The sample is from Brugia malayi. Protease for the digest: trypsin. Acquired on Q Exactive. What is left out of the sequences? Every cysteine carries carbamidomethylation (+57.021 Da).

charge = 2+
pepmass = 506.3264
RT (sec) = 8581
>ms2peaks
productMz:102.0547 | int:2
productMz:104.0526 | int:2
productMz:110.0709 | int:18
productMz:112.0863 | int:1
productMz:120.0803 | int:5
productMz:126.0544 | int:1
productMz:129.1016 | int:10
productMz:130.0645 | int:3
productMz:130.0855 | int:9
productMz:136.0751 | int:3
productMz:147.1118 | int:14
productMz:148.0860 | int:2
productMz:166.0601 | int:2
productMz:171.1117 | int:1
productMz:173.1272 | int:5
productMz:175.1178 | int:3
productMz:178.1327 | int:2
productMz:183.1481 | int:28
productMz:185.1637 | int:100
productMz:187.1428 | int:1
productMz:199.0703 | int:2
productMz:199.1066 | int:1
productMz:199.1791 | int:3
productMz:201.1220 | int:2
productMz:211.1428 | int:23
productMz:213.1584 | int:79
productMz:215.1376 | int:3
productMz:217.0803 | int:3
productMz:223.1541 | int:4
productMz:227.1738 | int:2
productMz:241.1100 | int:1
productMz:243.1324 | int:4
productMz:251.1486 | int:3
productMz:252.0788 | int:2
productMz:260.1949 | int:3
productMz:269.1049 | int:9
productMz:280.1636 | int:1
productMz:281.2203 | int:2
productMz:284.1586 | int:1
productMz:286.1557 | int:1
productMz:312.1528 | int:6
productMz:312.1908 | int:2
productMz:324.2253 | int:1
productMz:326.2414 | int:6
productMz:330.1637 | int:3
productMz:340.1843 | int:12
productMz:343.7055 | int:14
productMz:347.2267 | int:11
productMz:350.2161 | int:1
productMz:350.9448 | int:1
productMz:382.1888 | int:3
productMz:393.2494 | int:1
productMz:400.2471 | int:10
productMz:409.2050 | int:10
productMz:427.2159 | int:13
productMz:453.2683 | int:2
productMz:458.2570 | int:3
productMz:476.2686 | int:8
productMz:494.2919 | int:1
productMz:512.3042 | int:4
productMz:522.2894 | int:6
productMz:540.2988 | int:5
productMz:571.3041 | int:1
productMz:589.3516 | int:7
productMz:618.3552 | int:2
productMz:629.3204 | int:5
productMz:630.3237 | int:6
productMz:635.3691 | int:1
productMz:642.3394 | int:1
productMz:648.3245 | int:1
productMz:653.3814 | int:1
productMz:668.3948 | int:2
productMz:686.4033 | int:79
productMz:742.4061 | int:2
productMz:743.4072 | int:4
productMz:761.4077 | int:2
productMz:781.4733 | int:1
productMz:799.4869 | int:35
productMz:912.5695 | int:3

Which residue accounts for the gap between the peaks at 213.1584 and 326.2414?
Spacing 113.0830 -> leucine or isoleucine (L/I), residue mass 113.0841.

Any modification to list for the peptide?
None.

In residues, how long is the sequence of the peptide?
Length: 9 residues.

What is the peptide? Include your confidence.
#1 VIIPLESIK [99%]

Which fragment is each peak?
147.1118  y1+
260.1949  y2+
347.2267  y3+
476.2686  y4+
589.3516  y5+
686.4033  y6+
343.7055  y6++
799.4869  y7+
400.2471  y7++
912.5695  y8+
213.1584  b2+
326.2414  b3+
129.1016  y1-H2O+
130.0855  y1-NH3+
458.2570  y4-H2O+
668.3948  y6-H2O+
781.4733  y7-H2O+
185.1637  a2+
173.1272  internal-SI-CO
183.1481  internal-IP-CO
199.0703  internal-ES-H2O
199.1791  internal-II-CO
201.1220  internal-SI
211.1428  internal-IP
215.1376  internal-LE-CO
217.0803  internal-ES
227.1738  internal-II
243.1324  internal-LE
312.1528  internal-LES-H2O
324.2253  internal-IIP
330.1637  internal-LES
340.1843  internal-PLE
427.2159  internal-PLES
453.2683  internal-IPLE
540.2988  internal-PLESI
102.0547  E immonium

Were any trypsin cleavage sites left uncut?
None.

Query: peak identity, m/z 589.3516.
The ion y5+ gives the peak at m/z 589.3516; it corresponds to the last 5 residues (LESIK), charge 1+.

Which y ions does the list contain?
y1, y2, y3, y4, y5, y6, y7 and y8.

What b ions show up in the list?
b2 and b3.